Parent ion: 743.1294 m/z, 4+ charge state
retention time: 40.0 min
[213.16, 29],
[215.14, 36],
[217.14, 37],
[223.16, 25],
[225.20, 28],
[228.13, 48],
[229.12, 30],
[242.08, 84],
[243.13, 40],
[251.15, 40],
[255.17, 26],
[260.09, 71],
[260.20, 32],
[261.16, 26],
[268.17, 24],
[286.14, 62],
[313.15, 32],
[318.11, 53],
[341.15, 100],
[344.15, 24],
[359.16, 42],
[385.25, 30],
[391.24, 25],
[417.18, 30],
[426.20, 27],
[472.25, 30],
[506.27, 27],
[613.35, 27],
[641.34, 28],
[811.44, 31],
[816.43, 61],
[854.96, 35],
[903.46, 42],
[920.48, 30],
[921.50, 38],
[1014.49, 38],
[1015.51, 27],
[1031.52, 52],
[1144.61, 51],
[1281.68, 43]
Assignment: DGSVIMGEVIEMSGGLLHIQSPAAADMIK
Match probability: 99%
Modified residues: none | Elemental formula: C127H213N33O42S3 | Theoretical neutral mass: 2968.4708 Da | Matched intensity: 82% | Cleavages seen: 14 of 28 | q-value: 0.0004 | From protein: DUF481 domain-containing protein (NITMOv2_0200, A0A0K2G6T4) | Taxon: Nitrospira moscoviensis
What each peak is: 213.16 is internal-VI; 215.14 is internal-IE-CO; 223.16 is internal-LH-CO; 228.13 is internal-GGL; 229.12 is internal-EV; 242.08 is b3-H2O; 243.13 is internal-IE; 251.15 is internal-LH; 260.09 is b3; 260.20 is y2; 286.14 is internal-GEV; 313.15 is internal-QSP; 318.11 is internal-MGE; 341.15 is b4-H2O; 359.16 is b4; 391.24 is y3; 417.18 is internal-MGEV; 426.20 is internal-PAAAD; 472.25 is b5; 506.27 is y4; 641.34 is y12²⁺; 811.44 is y16²⁺; 816.43 is y8; 854.96 is y17²⁺; 903.46 is y9; 920.48 is y18²⁺; 1014.49 is y10-NH3; 1031.52 is y10; 1144.61 is y11; 1281.68 is y12

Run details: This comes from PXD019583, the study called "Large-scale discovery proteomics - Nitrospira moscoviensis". Biological source: Nitrospira moscoviensis. The sample: strain: M-1; genome: NZ_CP011801.1; material: cells; medium: NOB mineral salts medium with nitrite; setting: membrane bioreactor, steady state; extract: membrane protein fraction (DDM solubilised). Digest: trypsin. Instrument: Q Exactive.